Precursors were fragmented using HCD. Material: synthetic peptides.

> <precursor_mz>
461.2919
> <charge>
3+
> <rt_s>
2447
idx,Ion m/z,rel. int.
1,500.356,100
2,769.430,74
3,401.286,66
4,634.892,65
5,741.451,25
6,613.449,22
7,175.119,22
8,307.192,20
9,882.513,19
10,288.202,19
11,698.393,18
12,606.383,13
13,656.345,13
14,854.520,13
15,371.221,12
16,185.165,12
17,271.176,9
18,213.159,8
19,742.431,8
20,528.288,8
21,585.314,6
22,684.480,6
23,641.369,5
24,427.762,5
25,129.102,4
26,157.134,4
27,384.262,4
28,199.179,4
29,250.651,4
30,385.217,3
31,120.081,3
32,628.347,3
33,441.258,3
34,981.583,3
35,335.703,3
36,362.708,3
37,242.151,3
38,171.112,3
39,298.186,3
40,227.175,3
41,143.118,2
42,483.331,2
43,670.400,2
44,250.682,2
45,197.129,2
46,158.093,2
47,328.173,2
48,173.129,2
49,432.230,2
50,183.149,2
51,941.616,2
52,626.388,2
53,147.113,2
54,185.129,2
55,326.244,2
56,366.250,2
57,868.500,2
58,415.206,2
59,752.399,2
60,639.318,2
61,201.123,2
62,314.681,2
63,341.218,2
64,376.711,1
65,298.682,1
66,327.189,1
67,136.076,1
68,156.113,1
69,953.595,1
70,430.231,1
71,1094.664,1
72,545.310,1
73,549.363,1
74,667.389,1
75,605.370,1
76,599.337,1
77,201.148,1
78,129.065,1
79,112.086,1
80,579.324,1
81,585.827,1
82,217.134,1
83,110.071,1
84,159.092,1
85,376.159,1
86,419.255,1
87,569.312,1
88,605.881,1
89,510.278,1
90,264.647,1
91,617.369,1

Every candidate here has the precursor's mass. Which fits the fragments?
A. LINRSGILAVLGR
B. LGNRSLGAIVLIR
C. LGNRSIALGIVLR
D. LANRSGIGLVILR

Which one? B, LGNRSLGAIVLIR.

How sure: 0.99
Marked peaks:
  175.119 y1
  288.202 y2
  401.286 y3
  201.148 y3++
  500.356 y4
  250.682 y4++
  684.480 y6
  941.616 y9
  549.363 y10++
  606.383 y11++
  634.892 y12++
  171.112 b2
  441.258 b4
  528.288 b5
  264.647 b5++
  641.369 b6
  698.393 b7
  769.430 b8
  385.217 b8++
  882.513 b9
  981.583 b10
  1094.664 b11
  158.093 y1-NH3
  271.176 y2-NH3
  384.262 y3-NH3
  483.331 y4-NH3
  510.278 b5-H2O
  752.399 b8-NH3
  376.711 b8-NH3++
  143.118 a2
  670.400 a7
  854.520 a9
  129.065 int(GA)
  157.134 int(AI-CO)
  173.129 int(SL-CO)
  185.129 int(AI)
  185.165 int(IV-CO)
  199.179 int(LI-CO)
  201.123 int(SL)
  213.159 int(IV)
  227.175 int(LI)
  242.151 int(LGA)
  326.244 int(IVL)
  328.173 int(GNR)
  341.218 int(GAIV)
  415.206 int(GNRS)
  112.086 imm. R-NH3